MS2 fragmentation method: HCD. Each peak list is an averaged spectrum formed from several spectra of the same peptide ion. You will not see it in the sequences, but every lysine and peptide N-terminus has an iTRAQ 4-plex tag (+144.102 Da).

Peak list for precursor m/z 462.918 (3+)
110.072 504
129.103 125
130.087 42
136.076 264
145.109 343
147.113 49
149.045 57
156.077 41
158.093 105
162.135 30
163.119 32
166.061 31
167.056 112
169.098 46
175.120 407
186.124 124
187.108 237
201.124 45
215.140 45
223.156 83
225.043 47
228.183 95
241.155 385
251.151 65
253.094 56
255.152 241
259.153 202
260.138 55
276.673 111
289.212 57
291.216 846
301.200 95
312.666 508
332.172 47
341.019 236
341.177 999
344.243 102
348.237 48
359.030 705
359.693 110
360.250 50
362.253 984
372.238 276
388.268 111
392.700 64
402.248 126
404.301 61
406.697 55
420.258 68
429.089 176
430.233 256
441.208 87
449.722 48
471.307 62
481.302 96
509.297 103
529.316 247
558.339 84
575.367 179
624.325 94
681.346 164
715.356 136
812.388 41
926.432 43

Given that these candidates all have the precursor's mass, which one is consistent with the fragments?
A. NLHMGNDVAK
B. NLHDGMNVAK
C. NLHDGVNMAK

Final answer: B, NLHDGMNVAK. The number of matched b and y ions is 7 for A, 14 for B and 10 for C.

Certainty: very high, 99%
Ion assignments:
| m/z | ion |
|---|---|
| 110.072 | H immonium |
| 145.109 | whole tag |
| 223.156 | internal LH-CO |
| 251.151 | internal LH |
| 253.094 | internal HD |
| 255.152 | b3++ |
| 259.153 | b1 |
| 291.216 | y1 |
| 312.666 | b4++ |
| 332.172 | b5-H2O++ |
| 341.177 | b5++ |
| 344.243 | a2 |
| 362.253 | y2 |
| 372.238 | b2 |
| 406.697 | b6++ |
| 481.302 | a3 |
| 509.297 | b3 |
| 558.339 | y4-NH3 |
| 575.367 | y4 |
| 624.325 | b4 |
| 681.346 | b5 |
| 812.388 | b6 |
| 926.432 | b7 |